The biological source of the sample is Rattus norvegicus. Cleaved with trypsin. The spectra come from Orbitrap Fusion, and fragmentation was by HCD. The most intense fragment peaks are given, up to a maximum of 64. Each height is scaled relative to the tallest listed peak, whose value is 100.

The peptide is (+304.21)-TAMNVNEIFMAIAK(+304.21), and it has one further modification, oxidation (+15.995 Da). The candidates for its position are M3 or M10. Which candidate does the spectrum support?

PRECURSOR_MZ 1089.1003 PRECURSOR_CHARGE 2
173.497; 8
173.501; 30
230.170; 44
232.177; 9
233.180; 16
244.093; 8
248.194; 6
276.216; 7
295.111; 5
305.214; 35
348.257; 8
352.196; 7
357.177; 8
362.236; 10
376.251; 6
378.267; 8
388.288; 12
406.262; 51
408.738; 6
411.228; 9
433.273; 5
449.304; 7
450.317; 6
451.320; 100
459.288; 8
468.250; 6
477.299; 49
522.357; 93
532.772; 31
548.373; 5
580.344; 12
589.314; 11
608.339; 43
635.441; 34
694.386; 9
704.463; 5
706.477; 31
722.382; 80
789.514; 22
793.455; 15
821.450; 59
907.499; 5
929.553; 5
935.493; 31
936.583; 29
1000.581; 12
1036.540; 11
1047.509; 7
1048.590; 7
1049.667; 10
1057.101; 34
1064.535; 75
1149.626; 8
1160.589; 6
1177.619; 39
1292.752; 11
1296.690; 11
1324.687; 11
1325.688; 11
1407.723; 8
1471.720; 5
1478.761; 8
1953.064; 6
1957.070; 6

The ions b4 at 722.382, b5 at 821.450 and b7 at 1064.535 fit M10 and not M3. The site of modification is M10; the peptide is (+304.21)-TAMNVNEIFM(+15.99)AIAK(+304.21).

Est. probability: 99%
Peak labels: 451.320 y1; 522.357 y2; 722.382 b4; 1064.535 b7; 821.450 b5; 406.262 b1; 477.299 b2; 608.339 b3; 1177.619 b8; 305.214 whole tag; 635.441 y3; 1057.101 p-CH4SO²⁺; 935.493 b6; 706.477 y4; 936.583 y6-CH4SO; 789.514 y5-CH4SO; 793.455 a5; 1000.581 y6; 580.344 a3; 1296.690 a9; 1036.540 a7; 1325.688 b9 iso1; 1324.687 b9; 1292.752 y9-CH4SO; 1049.667 y7-CH4SO; 694.386 a4; 1407.723 b10-CH4SO; 459.288 b2-H2O; 244.093 NE internal; 1478.761 b11-CH4SO; 378.267 a1; 1149.626 a8; 357.177 NEI internal; 449.304 a2; 1047.509 b7-NH3; 1160.589 b8-NH3; 295.111 FM(+15.99) internal; 1471.720 b10; 907.499 a6